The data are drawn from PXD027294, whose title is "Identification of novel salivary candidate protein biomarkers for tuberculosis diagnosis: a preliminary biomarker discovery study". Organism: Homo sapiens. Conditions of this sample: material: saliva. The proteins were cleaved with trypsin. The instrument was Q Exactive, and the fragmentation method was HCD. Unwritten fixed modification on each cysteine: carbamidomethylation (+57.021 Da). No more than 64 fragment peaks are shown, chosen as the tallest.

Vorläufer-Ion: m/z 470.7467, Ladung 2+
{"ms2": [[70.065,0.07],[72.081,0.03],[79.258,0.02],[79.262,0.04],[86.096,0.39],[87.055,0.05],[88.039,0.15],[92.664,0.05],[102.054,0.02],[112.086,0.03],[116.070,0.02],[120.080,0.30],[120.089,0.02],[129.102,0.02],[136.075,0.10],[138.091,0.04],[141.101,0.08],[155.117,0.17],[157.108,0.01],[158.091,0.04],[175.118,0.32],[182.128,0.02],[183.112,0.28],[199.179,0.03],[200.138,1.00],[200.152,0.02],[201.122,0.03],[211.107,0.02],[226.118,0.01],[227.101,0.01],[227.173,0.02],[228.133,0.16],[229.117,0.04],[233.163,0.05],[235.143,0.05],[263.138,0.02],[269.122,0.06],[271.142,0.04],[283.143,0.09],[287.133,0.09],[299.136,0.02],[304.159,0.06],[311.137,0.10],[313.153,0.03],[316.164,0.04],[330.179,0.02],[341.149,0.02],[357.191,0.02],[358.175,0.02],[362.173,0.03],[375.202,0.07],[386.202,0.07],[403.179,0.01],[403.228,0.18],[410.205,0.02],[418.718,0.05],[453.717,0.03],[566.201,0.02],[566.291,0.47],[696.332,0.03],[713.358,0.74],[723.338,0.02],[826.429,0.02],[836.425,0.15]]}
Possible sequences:
1. NLFYVER - 0.99
Modifications: none | Elemental formula: C44H65N11O12 | Precursor error: -2.7 ppm | Bond coverage: 5 of 6 | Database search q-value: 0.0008 | Protein match: Desmocollin-2 (DSC2, Q02487) | Position in protein: 184-190 | Neutral mass: 939.479 Da | Residues whose order the peaks leave open: N1-L2
Assigned peaks:
175.12  y1
304.16  y2
403.23  y3
566.29  y4
713.36  y5
228.13  b2
375.20  b3
157.11  y1-H2O
158.09  y1-NH3
287.13  y2-NH3
386.20  y3-NH3
696.33  y5-NH3
211.11  b2-NH3
358.18  b3-NH3
87.06  a1
200.14  a2
201.12  int(VE-CO)
229.12  int(VE)
235.14  int(YV-CO)
263.14  int(YV)
283.14  int(FY-CO)
311.14  int(FY)
410.21  int(FYV)
72.08  Imm-V
86.10  Imm-L/I
102.05  Imm-E
112.09  Imm-R-NH3
120.08  Imm-F
136.08  Imm-Y